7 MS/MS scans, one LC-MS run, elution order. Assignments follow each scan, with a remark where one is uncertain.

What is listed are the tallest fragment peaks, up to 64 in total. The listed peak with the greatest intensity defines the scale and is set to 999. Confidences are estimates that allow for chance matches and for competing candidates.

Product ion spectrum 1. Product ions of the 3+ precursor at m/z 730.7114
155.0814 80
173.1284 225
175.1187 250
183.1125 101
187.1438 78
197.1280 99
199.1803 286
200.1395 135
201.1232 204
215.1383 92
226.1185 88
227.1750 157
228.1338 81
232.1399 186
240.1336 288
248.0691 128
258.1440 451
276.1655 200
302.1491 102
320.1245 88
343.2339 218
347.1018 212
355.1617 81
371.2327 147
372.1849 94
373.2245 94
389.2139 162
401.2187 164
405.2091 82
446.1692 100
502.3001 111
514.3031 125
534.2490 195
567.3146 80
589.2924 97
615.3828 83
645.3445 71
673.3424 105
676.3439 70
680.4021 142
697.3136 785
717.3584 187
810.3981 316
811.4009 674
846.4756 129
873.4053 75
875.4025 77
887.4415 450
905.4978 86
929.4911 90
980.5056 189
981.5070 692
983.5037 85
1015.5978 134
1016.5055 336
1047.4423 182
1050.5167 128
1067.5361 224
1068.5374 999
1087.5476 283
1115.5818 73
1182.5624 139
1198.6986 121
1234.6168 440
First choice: KVC(cam)GEVSDGDKPGFVIINQK (confidence 0.90)
Peak labels: 258.1440 is y(2)-NH3; 372.1849 is y(3)-NH3; 389.2139 is y(3); 502.3001 is y(4); 615.3828 is y(5); 645.3445 is a(6); 673.3424 is b(6); 875.4025 is b(8); 1015.5978 is y(9); 1047.4423 is b(10)

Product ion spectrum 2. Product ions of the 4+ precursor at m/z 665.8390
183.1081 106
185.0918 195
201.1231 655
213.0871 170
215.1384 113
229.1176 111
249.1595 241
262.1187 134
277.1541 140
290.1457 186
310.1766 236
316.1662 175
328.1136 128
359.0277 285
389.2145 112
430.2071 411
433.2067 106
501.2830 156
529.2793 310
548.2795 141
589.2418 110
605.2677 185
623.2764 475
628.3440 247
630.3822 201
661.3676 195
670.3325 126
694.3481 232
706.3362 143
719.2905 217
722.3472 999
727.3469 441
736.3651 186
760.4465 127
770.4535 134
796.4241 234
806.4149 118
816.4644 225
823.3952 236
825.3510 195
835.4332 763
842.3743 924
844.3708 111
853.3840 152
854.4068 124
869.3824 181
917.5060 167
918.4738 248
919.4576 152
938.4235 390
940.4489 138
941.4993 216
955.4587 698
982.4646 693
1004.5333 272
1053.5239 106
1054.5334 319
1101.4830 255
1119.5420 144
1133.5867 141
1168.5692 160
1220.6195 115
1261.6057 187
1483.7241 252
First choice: LAGHEDVIM(ox)PVPAFNVINGGSHAGNK (confidence 0.90)
Peak labels: 316.1662 is int. PAF; 389.2145 is y(4); 430.2071 is int. PAFN; 529.2793 is int. PAFNV; 605.2677 is b(6)-H2O; 623.2764 is b(6); 670.3325 is y(7); 694.3481 is a(7); 722.3472 is b(7); 727.3469 is y(8); 835.4332 is b(8); 918.4738 is b(9)-CH4SO; 982.4646 is b(9)

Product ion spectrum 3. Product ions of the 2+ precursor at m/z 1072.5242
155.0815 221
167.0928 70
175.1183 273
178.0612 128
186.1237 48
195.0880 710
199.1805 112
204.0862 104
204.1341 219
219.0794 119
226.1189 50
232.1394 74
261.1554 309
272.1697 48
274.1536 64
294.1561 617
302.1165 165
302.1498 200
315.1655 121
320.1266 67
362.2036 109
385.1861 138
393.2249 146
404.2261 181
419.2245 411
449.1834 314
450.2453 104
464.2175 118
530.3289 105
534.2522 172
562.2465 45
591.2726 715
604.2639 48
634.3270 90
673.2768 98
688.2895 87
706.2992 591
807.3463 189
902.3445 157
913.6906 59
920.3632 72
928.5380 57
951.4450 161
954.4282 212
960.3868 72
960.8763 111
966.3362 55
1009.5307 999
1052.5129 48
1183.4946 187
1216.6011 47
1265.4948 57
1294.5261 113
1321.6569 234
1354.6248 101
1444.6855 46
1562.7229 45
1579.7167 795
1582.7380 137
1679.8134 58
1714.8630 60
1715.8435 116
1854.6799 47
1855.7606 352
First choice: GHVVGIDLGTTNSC(cam)VAVMEGK (confidence 0.90)
Peak labels: 167.0928 is a(2); 186.1237 is y(2)-H2O; 195.0880 is b(2); 204.1341 is y(2); 294.1561 is b(3); 315.1655 is y(3)-H2O; 393.2249 is b(4); 450.2453 is b(5); 464.2175 is y(4); 634.3270 is y(6)

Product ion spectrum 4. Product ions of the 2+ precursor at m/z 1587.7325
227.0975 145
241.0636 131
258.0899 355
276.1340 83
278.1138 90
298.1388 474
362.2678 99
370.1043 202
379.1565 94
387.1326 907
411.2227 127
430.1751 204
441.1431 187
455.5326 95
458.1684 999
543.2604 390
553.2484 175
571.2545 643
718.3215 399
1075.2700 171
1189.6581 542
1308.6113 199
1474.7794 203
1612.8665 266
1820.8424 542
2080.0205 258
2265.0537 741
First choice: C(cam)PEALFQPSFLGMEASGIHETTYNSIM(ox)K (confidence 0.35); C(cam)PEALFQPSFLGM(ox)EASGIHETTYNSIMK (confidence 0.25); anything else (confidence 0.40)
Too few site-determining ions to place the modification firmly.
Peak labels for the leading candidate: 258.0899 is b(2); 298.1388 is int. PEA; 387.1326 is b(3); 411.2227 is int. PEAL; 430.1751 is a(4); 458.1684 is b(4); 543.2604 is a(5); 553.2484 is b(5)-H2O; 571.2545 is b(5); 718.3215 is b(6); 1820.8424 is y(17)-CH4SO

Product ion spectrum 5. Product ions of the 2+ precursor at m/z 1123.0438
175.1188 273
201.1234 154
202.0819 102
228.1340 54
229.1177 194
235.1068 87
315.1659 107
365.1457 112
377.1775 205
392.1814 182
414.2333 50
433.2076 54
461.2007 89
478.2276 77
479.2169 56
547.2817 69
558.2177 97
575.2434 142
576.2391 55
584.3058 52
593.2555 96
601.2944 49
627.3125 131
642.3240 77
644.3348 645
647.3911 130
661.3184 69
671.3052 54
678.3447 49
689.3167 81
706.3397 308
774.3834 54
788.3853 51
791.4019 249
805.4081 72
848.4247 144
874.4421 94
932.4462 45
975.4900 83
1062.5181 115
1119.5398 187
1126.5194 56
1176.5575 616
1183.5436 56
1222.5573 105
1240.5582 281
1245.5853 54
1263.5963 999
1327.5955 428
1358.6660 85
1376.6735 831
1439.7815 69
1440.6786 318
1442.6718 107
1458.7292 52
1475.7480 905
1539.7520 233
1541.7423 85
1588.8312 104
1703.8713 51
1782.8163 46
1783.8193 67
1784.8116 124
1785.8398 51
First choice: DLYSNIVLSGGSTM(ox)FPGISDR (confidence 0.99)
Peak labels: 175.1188 is y(1); 201.1234 is a(2); 202.0819 is int. SN; 228.1340 is int. NI; 229.1177 is b(2); 315.1659 is int. SNI; 365.1457 is int. YSN; 377.1775 is y(3); 392.1814 is b(3); 414.2333 is int. SNIV; 461.2007 is b(4)-H2O; 478.2276 is int. LYSN; 479.2169 is b(4); 547.2817 is y(5); 575.2434 is b(5)-H2O; 593.2555 is b(5); 627.3125 is y(6)-NH3; 644.3348 is y(6); 678.3447 is a(6); 689.3167 is b(6)-NH3; 706.3397 is b(6); 774.3834 is y(7)-NH3; 788.3853 is b(7)-NH3; 791.4019 is y(7); 805.4081 is b(7); 874.4421 is y(8)-CH4SO; 975.4900 is y(9)-CH4SO; 1062.5181 is y(10)-CH4SO; 1119.5398 is y(11)-CH4SO; 1126.5194 is y(10); 1176.5575 is y(12)-CH4SO; 1183.5436 is y(11); 1222.5573 is y(12)-H2O; 1240.5582 is y(12); 1263.5963 is y(13)-CH4SO; 1327.5955 is y(13); 1376.6735 is y(14)-CH4SO; 1440.6786 is y(14); 1475.7480 is y(15)-CH4SO; 1539.7520 is y(15); 1588.8312 is y(16)-CH4SO

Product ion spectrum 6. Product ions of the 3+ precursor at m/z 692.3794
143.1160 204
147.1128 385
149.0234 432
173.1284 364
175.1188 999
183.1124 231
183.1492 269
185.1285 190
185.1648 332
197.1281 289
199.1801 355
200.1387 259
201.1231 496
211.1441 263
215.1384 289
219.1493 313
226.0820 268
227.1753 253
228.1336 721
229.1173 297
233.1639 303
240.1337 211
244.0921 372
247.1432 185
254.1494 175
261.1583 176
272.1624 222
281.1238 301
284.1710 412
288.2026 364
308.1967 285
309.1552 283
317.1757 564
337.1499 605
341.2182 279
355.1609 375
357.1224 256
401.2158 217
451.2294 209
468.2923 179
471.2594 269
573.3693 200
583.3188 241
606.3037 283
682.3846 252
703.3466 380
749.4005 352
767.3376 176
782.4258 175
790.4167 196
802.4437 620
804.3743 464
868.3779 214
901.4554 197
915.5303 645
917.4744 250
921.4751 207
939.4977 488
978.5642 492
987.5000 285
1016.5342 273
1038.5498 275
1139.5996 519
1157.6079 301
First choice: INLIAPPLYVLTTQTM(ox)DR (confidence 0.90)
Peak labels: 175.1188 is y(1); 200.1387 is a(2); 228.1336 is b(2); 341.2182 is b(3); 767.3376 is y(6); 868.3779 is y(7); 917.4744 is y(8)-CH4SO; 978.5642 is b(9)-NH3; 1016.5342 is y(9)-CH4SO
Probable second peptide in the scan: ENMFVFGLTVEQVDALHK, 3+, precursor 693.02. Ions: 147.1128 is y(1); 244.0921 is b(2); 284.1710 is y(2); 468.2923 is y(4); 583.3188 is y(5); 682.3846 is y(6); 1139.5996 is y(10)

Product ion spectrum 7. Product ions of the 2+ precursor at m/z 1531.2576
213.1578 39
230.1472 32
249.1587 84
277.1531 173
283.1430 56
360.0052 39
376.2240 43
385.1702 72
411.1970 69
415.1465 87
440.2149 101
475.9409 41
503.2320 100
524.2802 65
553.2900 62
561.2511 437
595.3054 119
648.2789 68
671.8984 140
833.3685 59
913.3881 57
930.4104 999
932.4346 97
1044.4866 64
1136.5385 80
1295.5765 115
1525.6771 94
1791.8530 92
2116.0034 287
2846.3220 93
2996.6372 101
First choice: YLVLFFYPLDFTFVC(cam)PTELTAFSDR (confidence 0.60); anything else (confidence 0.40)
Peak labels: 249.1587 is a(2); 277.1531 is b(2); 376.2240 is b(3); 1136.5385 is y(10); 1525.6771 is y(13)-NH3; 2116.0034 is y(18)

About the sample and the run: The sample derives from Schistosoma mansoni. Sample details: material: male posterior third (back end); time: adult, 45 days after mouse infection; sex: male. The digest was prepared with trypsin.